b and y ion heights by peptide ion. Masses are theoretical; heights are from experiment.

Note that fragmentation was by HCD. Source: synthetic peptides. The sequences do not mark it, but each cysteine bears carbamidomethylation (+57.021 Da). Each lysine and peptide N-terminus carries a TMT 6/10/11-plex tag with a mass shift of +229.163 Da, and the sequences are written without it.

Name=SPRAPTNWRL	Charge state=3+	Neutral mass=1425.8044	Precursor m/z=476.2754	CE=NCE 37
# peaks
477.2719 100.0% b(7)^2
285.6817 83.0% b(3)^2
317.2022 62.0% b(1)
786.4257 45.0% y(6)
689.3729 33.0% y(5)
570.3116 29.0% b(8)^2
393.7165 25.0% y(6)^2
588.3253 24.0% y(4)
555.8120 23.0% y(9)^2
132.1019 16.0% y(1)
420.2505 16.0% b(6)^2
857.4628 16.0% y(7)
321.2003 15.0% b(4)^2
474.2823 12.0% y(3)
288.2030 7.0% y(2)
953.5366 4.0% b(7)

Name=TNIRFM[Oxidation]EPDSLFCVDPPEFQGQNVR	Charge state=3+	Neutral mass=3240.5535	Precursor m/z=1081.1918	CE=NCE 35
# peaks
1171.5854 100.0% y(10)
586.2964 20.0% y(10)^2
1074.5327 16.0% y(9)
1035.9950 14.0% b(15)^2
675.3397 11.0% b(9)^2
848.4373 8.0% y(7)
1286.6124 6.0% y(11)
718.8557 5.0% b(10)^2
775.3978 5.0% b(11)^2
848.9319 5.0% b(12)^2
537.7700 4.0% y(9)^2
573.3104 4.0% y(5)
928.9473 4.0% b(13)^2
977.4799 4.0% y(8)
175.1190 3.0% y(1)
701.3689 3.0% y(6)
357.7266 2.0% b(4)^2
558.3448 2.0% b(3)
569.2999 2.0% b(7)^2
978.4814 2.0% b(14)^2
1137.5924 2.0% b(7)
331.2179 1.0% b(1)
445.2608 1.0% b(2)
1349.6721 1.0% b(9)
1385.6808 1.0% y(12)
1545.7114 1.0% y(13)

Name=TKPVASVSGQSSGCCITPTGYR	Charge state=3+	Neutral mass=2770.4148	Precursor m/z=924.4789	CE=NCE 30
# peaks
593.3042 100.0% y(5)
521.8367 78.0% b(6)^2
707.4269 75.0% b(10)^2
1358.5828 64.0% y(12)
694.3519 61.0% y(6)
571.3709 59.0% b(7)^2
614.8869 55.0% b(8)^2
1184.5187 47.0% y(10)
1271.5507 46.0% y(11)
750.9429 41.0% b(11)^2
478.3207 40.0% b(5)^2
967.4666 38.0% y(8)
175.1190 36.0% y(1)
1630.6948 35.0% y(15)
643.3976 32.0% b(9)^2
442.8021 31.0% b(4)^2
1090.0662 25.0% b(17)^2
794.4590 24.0% b(12)^2
344.7415 23.0% b(2)^2
1543.6628 23.0% y(14)
807.4359 22.0% y(7)
955.6341 20.0% b(5)
1127.4972 20.0% y(9)
1141.7345 19.0% b(7)
902.9850 17.0% b(14)^2
1042.6661 17.0% b(6)
983.0004 16.0% b(15)^2
688.4758 15.0% b(2)
1039.5424 15.0% b(16)^2
1228.7666 15.0% b(8)
331.2179 12.0% b(1)
1299.1588 12.0% b(21)^2
822.9697 11.0% b(13)^2
395.2037 10.0% y(3)
1413.8466 10.0% b(10)
1816.7953 8.0% y(17)

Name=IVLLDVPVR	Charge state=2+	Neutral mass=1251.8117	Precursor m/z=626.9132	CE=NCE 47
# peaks
470.3085 100.0% y(4)
175.1190 54.0% y(1)
783.5178 53.0% b(5)
343.2543 46.0% b(1)
442.3227 40.0% b(2)
555.4067 31.0% b(3)
371.2401 25.0% y(3)
668.4908 9.0% b(4)
910.5720 7.0% y(8)
585.3355 4.0% y(5)
811.5036 4.0% y(7)
274.1874 3.0% y(2)
882.5862 3.0% b(6)
698.4196 2.0% y(6)

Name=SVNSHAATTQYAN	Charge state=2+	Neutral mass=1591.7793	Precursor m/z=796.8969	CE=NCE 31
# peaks
613.8200 100.0% b(10)^2
695.3516 80.6% b(11)^2
448.7430 40.3% b(7)^2
413.2245 32.8% b(6)^2
730.8702 32.8% b(12)^2
499.2668 29.9% b(8)^2
825.4417 29.9% b(6)
896.4788 28.4% b(7)
549.7907 25.4% b(9)^2
754.4045 23.9% b(5)
617.3456 11.9% b(4)
367.1612 9.0% y(3)
530.3136 9.0% b(3)
133.0608 7.5% y(1)

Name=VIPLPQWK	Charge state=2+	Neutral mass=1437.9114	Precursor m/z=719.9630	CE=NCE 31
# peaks
997.6032 100.0% y(6)
442.3227 94.0% b(2)
787.4664 54.0% y(4)
329.2386 48.0% b(1)
652.4595 25.0% b(4)
1110.6873 24.0% y(7)
376.2757 10.0% y(1)
562.3550 10.0% y(2)
394.2368 9.0% y(4)^2
555.8473 9.0% y(7)^2
877.5709 5.0% b(6)
900.5505 4.0% y(5)
499.3052 3.0% y(6)^2
539.3754 2.0% b(3)
690.4136 2.0% y(3)
1063.6501 2.0% b(7)